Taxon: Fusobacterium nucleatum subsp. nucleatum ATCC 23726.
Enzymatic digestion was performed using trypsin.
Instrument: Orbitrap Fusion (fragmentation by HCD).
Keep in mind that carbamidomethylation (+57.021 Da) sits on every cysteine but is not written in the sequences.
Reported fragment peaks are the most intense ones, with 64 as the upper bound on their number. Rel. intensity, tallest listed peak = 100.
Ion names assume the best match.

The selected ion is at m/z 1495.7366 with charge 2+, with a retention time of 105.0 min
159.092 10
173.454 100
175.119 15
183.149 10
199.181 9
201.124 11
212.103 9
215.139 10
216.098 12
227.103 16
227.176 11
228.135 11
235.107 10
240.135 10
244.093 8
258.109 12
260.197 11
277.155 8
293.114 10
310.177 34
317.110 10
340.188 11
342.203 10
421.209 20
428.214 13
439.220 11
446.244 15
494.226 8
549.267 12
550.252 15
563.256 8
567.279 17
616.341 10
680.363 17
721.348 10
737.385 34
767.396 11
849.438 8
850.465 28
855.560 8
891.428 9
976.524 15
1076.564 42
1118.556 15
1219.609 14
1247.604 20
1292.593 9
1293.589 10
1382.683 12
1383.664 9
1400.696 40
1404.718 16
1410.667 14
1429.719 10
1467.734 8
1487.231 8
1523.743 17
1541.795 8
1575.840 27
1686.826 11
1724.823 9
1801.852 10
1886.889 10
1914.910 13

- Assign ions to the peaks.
  310.177 y(2)
439.220 y(3)
567.279 y(4)
680.363 y(5)
737.385 y(6)
850.465 y(7)
1076.564 y(9)
1467.734 y(12)
563.256 b(4)
891.428 b(7)
1118.556 b(9)
1247.604 b(10)
1410.667 b(11)
1523.743 b(12)
1686.826 b(13)
1914.910 b(15)
421.209 y(3)-H2O
549.267 y(4)-H2O
550.252 y(4)-NH3
1219.609 a(10)
1487.231 precursor-NH3++
340.188 int(PEL)
428.214 int(GLQE)

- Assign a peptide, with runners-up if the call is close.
  YRNELTNLNEYLYNNPELGLQEYK - 99%

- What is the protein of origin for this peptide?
  Peptidase M20 domain-containing protein 2 (amaA, D5RD34), residues 15 to 38.

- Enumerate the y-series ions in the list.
  y2, y3, y4, y5, y6, y7, y9 and y12.